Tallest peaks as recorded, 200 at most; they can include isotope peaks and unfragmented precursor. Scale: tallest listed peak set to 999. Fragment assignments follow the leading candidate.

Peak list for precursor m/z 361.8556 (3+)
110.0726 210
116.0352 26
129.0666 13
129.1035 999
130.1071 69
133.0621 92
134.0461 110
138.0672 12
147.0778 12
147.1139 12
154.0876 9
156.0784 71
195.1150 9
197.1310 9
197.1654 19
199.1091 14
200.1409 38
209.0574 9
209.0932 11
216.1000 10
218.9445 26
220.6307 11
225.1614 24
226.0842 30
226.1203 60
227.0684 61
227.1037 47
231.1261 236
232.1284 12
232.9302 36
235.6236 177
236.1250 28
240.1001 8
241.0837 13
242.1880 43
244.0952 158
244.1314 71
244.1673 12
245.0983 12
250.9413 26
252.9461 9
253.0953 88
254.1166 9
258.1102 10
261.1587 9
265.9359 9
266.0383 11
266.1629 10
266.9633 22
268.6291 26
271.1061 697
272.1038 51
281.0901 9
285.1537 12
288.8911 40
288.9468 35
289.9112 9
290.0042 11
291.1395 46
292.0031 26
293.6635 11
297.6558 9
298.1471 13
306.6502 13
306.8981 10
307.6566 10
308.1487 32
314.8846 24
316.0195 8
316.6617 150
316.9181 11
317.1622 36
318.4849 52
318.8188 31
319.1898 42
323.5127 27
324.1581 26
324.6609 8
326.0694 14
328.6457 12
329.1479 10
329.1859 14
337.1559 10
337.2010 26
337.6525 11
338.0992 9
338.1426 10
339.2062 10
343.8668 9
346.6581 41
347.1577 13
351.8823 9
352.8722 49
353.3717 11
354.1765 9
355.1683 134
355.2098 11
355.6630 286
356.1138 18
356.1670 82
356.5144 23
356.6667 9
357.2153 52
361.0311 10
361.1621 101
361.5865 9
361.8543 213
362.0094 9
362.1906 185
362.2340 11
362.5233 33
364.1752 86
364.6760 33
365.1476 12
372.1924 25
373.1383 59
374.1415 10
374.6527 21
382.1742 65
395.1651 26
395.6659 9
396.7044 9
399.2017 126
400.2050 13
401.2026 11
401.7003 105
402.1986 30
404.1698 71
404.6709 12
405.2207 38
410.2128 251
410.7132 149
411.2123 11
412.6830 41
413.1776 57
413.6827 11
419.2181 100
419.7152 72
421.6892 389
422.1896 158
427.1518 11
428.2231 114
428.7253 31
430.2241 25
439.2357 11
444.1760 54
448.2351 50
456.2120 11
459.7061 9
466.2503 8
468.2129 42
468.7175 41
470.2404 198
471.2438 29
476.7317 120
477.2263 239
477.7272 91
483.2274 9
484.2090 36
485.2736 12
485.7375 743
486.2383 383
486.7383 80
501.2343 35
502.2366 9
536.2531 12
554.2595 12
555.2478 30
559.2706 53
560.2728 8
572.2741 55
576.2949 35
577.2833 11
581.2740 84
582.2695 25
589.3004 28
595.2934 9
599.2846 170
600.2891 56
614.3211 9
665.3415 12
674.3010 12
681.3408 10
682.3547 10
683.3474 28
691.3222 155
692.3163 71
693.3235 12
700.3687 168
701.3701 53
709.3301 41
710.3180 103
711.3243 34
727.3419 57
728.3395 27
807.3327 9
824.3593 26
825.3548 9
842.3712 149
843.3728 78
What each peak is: imm H (110.0726) | y1-H2O (116.0352) | y1 (134.0461) | internal AK (200.1409) | internal DQ-CO (216.1000) | b2-NH3 (225.1614) | y4++ (235.6236) | y4++ 13C (236.1250) | internal QE-H2O (240.1001) | b2 (242.1880) | internal DQ (244.0952) | internal KD (244.1314) | internal DQ 13C (245.0983) | y2-H2O (253.0953) | internal QE (258.1102) | internal KH (266.1629) | y2 (271.1061) | y5-H2O++ (291.1395) | y8+++ (324.1581) | internal QEA (329.1479) | internal EAK (329.1859) | internal AKH (337.2010) | b3-H2O (339.2062) | y6-H2O++ (355.1683) | y6-NH3++ (355.6630) | y6-NH3++ 13C (356.1670) | y6-NH3++ 13C2 (356.6667) | b3 (357.2153) | prec+++ (361.8543) | prec+++ 13C (362.1906) | prec+++ 13C2 (362.5233) | y6++ (364.1752) | y6++ 13C (364.6760) | internal KDQ (372.1924) | internal DQE (373.1383) | internal DQE 13C (374.1415) | y3-NH3 (382.1742) | y3 (399.2017) | y3 13C (400.2050) | y7-H2O++ (412.6830) | y7-NH3++ (413.1776) | y7-NH3++ 13C (413.6827) | y7++ (421.6892) | y7++ 13C (422.1896) | internal DQEA (444.1760) | y4 (470.2404) | y4 13C (471.2438) | y8-H2O++ (476.7317) | y8-NH3++ (477.2263) | y8-NH3++ 13C (477.7272) | b4 (485.2736) | y8++ (485.7375) | y8++ 13C (486.2383) | y8++ 13C2 (486.7383) | internal KDQE (501.2343) | internal KDQE 13C (502.2366) | y5-H2O (581.2740) | y5 (599.2846) | y5 13C (600.2891) | b5 (614.3211) | y6-H2O (709.3301) | y6-NH3 (710.3180) | y6-NH3 13C (711.3243) | y6 (727.3419) | y6 13C (728.3395) | y7-H2O (824.3593) | y7 (842.3712) | y7 13C (843.3728)
Sequences that fit: {"LKDQEAKHD": "99%"}
Theoretical neutral mass: 1082.5356 Da | Mass error: +8.6 ppm | Bonds covered: 8 of 8 | Order taken from the database: none

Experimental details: The biological material was derived from Homo sapiens. The peptide ions were fragmented by HCD.